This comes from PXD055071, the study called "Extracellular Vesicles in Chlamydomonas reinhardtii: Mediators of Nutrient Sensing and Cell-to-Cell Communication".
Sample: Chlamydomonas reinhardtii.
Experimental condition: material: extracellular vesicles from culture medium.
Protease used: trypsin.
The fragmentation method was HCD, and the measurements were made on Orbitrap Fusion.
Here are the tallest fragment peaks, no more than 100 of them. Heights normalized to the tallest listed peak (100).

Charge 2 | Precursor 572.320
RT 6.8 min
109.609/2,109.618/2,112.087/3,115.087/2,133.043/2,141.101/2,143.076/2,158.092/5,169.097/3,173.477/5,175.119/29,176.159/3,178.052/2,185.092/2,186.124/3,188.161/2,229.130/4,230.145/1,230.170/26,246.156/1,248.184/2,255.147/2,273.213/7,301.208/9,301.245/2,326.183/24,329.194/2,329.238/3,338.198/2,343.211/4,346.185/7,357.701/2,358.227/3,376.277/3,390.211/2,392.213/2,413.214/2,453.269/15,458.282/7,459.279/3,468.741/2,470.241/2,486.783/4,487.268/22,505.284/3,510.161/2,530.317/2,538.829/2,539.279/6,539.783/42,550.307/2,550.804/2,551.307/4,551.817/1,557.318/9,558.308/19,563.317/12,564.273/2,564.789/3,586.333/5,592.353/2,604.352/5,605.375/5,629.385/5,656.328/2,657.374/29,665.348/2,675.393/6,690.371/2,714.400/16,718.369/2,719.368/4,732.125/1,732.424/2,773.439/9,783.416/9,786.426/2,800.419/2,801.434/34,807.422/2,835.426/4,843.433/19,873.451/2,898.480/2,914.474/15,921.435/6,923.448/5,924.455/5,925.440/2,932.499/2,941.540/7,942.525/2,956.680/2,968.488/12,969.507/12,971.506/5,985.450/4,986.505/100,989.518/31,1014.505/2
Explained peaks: [(112.087, "imm R-NH3"), (158.092, "y1-NH3"), (175.119, "y1"), (229.130, "y2-NH3"), (230.170, "cleaved tag"), (246.156, "y2"), (273.213, "a1"), (301.208, "b1"), (326.183, "y3-NH3"), (329.194, "y7^2+"), (343.211, "y3"), (358.227, "b2"), (413.214, "y4-NH3"), (459.279, "a3"), (470.241, "y5-NH3"), (487.268, "b3"), (530.317, "a4"), (558.308, "b4"), (563.317, "precursor-H2O^2+"), (586.333, "y6"), (629.385, "a5"), (657.374, "b5"), (714.400, "b6"), (773.439, "a7"), (783.416, "b7-H2O"), (801.434, "b7"), (843.433, "y9"), (898.480, "b8"), (969.507, "b9")]
Ranked matches:
1. [+229.1629]-AGEAVGSPAR (prob. 99%)
Modified residues: a TMT 6/10/11-plex tag on the N-terminus
Molecular formula: C45[13C]4H83N14[15N]O16
Theoretical neutral mass: 1142.6247 Da
Backbone bonds with an ion: 9 of 9
From protein: Core Histone H2A/H2B/H3 domain-containing protein (CHLRE_02g104800v5, A0A2K3E2K9)
Position in protein: 24-33
Precursor neutral mass: 1142.625 Da
Order taken from the database: none